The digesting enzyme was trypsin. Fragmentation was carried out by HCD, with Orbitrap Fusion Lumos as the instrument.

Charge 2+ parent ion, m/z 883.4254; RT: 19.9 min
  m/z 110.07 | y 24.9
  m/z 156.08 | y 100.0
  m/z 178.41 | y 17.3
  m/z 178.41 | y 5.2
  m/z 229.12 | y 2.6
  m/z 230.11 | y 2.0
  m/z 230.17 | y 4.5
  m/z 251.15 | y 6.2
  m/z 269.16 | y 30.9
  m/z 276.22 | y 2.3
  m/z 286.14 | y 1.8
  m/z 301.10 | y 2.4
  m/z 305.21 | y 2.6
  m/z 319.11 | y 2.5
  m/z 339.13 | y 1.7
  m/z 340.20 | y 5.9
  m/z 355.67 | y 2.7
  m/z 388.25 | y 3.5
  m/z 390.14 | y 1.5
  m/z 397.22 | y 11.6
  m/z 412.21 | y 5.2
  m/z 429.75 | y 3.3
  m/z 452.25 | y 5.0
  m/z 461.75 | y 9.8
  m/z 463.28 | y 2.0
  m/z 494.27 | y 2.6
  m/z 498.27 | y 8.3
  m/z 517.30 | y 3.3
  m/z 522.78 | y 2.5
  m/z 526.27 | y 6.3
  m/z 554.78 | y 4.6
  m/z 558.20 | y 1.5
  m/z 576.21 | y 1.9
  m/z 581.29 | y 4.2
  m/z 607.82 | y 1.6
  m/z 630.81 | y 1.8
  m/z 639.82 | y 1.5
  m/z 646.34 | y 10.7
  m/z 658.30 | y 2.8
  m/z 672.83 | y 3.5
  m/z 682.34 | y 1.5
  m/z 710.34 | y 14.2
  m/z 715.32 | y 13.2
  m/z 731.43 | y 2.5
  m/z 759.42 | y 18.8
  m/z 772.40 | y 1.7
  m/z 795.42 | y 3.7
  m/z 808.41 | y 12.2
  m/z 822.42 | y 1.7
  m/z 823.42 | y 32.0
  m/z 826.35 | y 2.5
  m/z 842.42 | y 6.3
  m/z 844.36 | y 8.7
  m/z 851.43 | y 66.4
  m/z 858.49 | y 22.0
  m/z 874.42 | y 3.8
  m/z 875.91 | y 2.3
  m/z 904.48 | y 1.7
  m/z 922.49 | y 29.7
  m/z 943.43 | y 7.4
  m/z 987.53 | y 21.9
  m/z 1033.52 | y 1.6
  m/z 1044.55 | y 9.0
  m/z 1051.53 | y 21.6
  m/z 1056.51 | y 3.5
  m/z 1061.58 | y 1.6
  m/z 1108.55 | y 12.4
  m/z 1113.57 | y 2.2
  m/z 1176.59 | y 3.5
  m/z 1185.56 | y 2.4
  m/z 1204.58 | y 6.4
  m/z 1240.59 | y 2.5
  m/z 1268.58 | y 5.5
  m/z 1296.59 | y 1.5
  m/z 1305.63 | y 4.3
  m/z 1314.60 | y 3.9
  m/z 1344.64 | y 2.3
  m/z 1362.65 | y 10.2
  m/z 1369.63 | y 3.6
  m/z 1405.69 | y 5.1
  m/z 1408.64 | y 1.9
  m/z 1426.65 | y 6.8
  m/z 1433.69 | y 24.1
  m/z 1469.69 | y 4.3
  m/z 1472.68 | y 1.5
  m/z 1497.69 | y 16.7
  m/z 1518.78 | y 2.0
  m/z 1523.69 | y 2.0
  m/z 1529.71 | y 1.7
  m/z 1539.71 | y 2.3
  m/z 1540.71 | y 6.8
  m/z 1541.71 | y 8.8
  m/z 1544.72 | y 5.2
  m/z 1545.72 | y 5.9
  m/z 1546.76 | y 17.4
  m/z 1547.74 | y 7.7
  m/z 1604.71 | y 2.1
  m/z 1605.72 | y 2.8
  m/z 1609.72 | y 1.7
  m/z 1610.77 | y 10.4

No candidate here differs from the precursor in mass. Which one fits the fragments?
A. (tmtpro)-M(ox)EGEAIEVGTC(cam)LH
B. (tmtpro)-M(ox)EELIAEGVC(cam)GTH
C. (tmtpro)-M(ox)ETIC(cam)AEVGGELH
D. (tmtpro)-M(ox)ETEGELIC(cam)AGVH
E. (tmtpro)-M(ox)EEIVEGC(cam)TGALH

Answer: E

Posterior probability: 99%
Peak assignments: 156.08: y1, 269.16: y2, 340.20: y3, 397.22: y4, 498.27: y5, 658.30: y6, 715.32: y7, 844.36: y8, 943.43: y9, 1056.51: y10, 1185.56: y11, 1314.60: y12, 452.25: b1, 581.29: b2, 710.34: b3, 823.42: b4, 922.49: b5, 1051.53: b6, 1108.55: b7, 1268.58: b8, 1369.63: b9, 1426.65: b10, 1497.69: b11, 1610.77: b12, 251.15: y2-H2O, 826.35: y8-H2O, 1296.59: y12-H2O, 517.30: b2-CH4SO, 646.34: b3-CH4SO, 759.42: b4-CH4SO, 858.49: b5-CH4SO, 904.48: b5-H2O, 987.53: b6-CH4SO, 1033.52: b6-H2O, 1044.55: b7-CH4SO, 1204.58: b8-CH4SO, 1305.63: b9-CH4SO, 1362.65: b10-CH4SO, 1408.64: b10-H2O, 1433.69: b11-CH4SO, 682.34: a3, 795.42: a4, 1240.59: a8, 1469.69: a11, 851.43: precursor-CH4SO^2, 874.42: precursor-H2O^2, 229.12: internal VE, 230.11: internal TGA, 286.14: internal VEG, 301.10: internal GC(cam)T-H2O, 319.11: internal GC(cam)T, 390.14: internal C(cam)TGA, 110.07: Imm-H, 305.21: tag ion